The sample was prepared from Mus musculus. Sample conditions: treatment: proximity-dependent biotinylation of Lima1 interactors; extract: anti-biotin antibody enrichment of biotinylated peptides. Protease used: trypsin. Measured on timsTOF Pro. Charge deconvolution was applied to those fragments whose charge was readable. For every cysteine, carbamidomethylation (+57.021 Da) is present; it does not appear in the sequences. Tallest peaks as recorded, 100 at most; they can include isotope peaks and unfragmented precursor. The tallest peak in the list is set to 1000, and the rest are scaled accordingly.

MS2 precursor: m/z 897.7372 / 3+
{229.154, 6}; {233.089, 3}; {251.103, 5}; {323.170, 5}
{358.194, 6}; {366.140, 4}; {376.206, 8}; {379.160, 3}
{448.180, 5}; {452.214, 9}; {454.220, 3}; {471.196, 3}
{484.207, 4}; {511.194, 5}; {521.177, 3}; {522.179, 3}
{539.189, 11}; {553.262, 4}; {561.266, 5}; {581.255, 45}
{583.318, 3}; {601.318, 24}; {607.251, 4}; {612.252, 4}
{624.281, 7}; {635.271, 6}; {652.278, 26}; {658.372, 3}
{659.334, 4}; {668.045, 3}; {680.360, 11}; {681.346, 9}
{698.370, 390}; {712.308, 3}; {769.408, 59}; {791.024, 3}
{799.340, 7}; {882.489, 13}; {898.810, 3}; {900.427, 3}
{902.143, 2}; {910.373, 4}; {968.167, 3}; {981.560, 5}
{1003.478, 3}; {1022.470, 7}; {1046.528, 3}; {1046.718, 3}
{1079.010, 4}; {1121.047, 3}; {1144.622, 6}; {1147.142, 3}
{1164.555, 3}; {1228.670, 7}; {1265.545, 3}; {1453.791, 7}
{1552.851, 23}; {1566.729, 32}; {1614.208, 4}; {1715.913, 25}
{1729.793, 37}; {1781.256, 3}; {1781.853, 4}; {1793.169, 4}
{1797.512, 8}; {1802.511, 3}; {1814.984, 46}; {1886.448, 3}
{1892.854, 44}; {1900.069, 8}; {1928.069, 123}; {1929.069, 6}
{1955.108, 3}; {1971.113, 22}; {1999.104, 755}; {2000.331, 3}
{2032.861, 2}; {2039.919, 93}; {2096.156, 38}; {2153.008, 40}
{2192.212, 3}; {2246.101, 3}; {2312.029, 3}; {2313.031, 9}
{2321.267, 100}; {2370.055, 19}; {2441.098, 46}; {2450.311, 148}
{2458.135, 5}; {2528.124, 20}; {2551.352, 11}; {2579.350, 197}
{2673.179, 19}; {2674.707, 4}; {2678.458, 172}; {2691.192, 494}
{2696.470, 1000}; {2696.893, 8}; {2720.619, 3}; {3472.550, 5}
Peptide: YSAGCIFYYPSFHSTHNPSQAEK
How sure: 0.90
Molecular formula: C122H167N31O37S | Precursor error: +1.4 ppm | Cleavages seen: 10 of 22 | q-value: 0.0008 | Protein: SEC24 homolog B, COPII coat complex component (Sec24b, Q80ZX0) | Residues the ladder does not order: P10-N17, P18-K23
Fragment matches: 659.334 -> y6+, 1566.729 -> y14+, 1729.793 -> y15+, 1892.854 -> y16+, 2039.919 -> y17+, 2153.008 -> y18+, 2313.031 -> y19+, 2370.055 -> y20+, 2441.098 -> y21+, 2528.124 -> y22+, 251.103 -> b2+, 379.160 -> b4+, 539.189 -> b5+, 652.278 -> b6+, 799.340 -> b7+, 2032.861 -> b17+, 233.089 -> b2-H2O+, 521.177 -> b5-H2O+, 511.194 -> a5+, 624.281 -> a6+, 2691.192 -> precursor+